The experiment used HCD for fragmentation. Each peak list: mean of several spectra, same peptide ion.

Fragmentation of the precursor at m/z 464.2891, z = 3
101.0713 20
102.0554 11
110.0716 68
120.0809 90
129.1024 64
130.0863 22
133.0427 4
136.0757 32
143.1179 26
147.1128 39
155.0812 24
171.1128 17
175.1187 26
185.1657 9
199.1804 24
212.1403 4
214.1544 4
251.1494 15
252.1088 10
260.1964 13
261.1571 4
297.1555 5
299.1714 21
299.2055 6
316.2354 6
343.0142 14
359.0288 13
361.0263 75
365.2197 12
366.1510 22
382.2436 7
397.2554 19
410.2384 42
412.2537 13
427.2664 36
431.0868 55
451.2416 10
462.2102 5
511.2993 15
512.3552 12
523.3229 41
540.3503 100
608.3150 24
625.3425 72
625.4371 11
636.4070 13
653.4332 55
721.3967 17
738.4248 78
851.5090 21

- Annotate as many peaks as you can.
  imm Q 101.07; imm H 110.07; y1-H2O 129.10; y1-NH3 130.09; int GL-CO 143.12; y1 147.11; int GL 171.11; int HL 251.15; int NH 252.11; y2 260.20; int GLQ 299.17; b3 299.21; int NNH 366.15; y3 397.26; b4-NH3 410.24; int GLQL 412.25; b4 427.27; y4 511.30; a5 512.36; b5-NH3 523.32; b5 540.35; y5-NH3 608.32; y5 625.34; a6 625.44; b6-NH3 636.41; b6 653.43; y6-NH3 721.40; y6 738.42; y7 851.51

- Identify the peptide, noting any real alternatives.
  1) KGLQLLINNHLK (high)

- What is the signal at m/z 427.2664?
  m/z 427.2664: b4, the first 4 residues (KGLQ), charge 1+.

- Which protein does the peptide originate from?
  Phosphotransferase RcsD (rcsD, P39838), residues 547 to 558.